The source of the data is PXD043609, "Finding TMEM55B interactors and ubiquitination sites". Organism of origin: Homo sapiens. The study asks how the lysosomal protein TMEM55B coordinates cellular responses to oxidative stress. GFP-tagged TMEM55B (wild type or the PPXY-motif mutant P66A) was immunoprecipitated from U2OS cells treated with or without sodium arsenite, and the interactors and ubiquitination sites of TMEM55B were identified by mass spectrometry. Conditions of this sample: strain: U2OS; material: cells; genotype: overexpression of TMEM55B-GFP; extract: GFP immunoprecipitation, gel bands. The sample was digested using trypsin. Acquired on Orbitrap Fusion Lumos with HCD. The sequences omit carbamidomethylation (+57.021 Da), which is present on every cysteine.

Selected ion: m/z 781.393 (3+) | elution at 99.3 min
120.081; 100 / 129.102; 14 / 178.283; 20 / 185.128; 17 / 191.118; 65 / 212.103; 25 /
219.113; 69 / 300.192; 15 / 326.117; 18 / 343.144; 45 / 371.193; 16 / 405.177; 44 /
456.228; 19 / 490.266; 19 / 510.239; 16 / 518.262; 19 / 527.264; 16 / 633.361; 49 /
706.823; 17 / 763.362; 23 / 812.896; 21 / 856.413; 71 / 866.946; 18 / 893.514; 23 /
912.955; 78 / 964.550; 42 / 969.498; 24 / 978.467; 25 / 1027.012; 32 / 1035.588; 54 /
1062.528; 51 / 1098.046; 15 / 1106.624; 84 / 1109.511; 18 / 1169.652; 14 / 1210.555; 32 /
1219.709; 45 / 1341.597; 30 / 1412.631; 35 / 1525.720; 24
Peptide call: FAADIISVLAMTMSGERECLK
Probability: 99%
Modifications: only the fixed ones
Monoisotopic mass: 2341.1480 Da
Matched intensity: 64%
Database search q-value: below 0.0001
Protein match: 26S proteasome non-ATPase regulatory subunit 2 (PSMD2, Q13200)
Protein's organism: Homo sapiens
Peaks accounted for: immonium F at 120.08 | y1-H2O at 129.10 | int(LA) at 185.13 | a2 at 191.12 | b2 at 219.11 | int(ISV) at 300.19 | int(AADI) at 371.19 | b4 at 405.18 | a5 at 490.27 | b5 at 518.26 | y12²⁺ at 706.82 | y13²⁺ at 763.36 | y14²⁺ at 812.90 | y15²⁺ at 856.41 | y16²⁺ at 912.96 | y17²⁺ at 969.50 | y8 at 978.47 | y18²⁺ at 1027.01 | y19²⁺ at 1062.53 | y20²⁺ at 1098.05 | y9 at 1109.51 | y10 at 1210.56 | y11 at 1341.60 | y12 at 1412.63 | y13 at 1525.72